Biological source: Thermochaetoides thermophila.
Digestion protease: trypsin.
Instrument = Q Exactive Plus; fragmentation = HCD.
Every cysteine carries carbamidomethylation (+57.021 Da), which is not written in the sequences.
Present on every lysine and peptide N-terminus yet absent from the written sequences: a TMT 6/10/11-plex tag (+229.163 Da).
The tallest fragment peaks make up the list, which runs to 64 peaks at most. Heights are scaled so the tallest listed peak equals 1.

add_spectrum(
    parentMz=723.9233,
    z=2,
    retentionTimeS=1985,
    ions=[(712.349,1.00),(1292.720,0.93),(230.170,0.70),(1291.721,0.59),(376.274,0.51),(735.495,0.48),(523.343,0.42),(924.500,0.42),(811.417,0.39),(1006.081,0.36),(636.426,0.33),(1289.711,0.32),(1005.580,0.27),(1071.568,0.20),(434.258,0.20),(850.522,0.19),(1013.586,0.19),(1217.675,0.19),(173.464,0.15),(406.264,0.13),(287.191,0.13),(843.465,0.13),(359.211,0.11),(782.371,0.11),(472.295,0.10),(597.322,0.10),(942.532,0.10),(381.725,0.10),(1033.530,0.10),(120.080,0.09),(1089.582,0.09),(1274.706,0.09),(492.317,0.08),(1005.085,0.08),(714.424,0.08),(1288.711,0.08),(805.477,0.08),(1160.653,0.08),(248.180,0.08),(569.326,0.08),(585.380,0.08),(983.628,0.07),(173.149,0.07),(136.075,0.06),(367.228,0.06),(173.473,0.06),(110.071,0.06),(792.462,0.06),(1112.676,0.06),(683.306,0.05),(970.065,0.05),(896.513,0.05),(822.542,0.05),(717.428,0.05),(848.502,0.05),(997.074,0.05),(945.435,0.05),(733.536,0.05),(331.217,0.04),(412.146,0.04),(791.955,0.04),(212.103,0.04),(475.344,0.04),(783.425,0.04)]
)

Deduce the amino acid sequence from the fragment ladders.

Precursor m/z = 723.9233, charge = 2+, neutral mass = 1445.832 Da.

y ladder (C-terminus first), start = water + proton (19.018):
y1 376.274: +357.256 = K(+229.16)
y2 523.343: +147.069 = F
y3 636.426: +113.083 = L/I
y4 735.495: +99.069 = V
y5 850.522: +115.027 = D
y6 1013.586: +163.064 = Y
y7 1160.653: +147.067 = F
MH+ exceeds the last y ion by 286.19, corresponding to G with the terminal +229.16

From a start of one proton (1.007), the b ions read from the N-terminal end:
b1 287.191: +286.184 = G with the terminal +229.16
b2 434.258: +147.067 = F
b3 597.322: +163.064 = Y
b4 712.349: +115.027 = D
b5 811.417: +99.068 = V
b6 924.500: +113.083 = L/I
b7 1071.568: +147.068 = F
Gap between the last b ion and the whole peptide (MH+, less water): 357.26 = K(+229.16)

Matched to GFYDVLFK, 1445.832 Da calc. Telling L from I takes more than these masses.

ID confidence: high
Explained peaks: b4 (712.349), cleaved tag (230.170), y1 (376.274), y4 (735.495), y2 (523.343), b6 (924.500), b5 (811.417), y3 (636.426), b7 (1071.568), b2 (434.258), y5 (850.522), y6 (1013.586), a2 (406.264), b1 (287.191), b3 (597.322), imm. F (120.080), y7 (1160.653), a3 (569.326), imm. Y (136.075), a5 (783.425)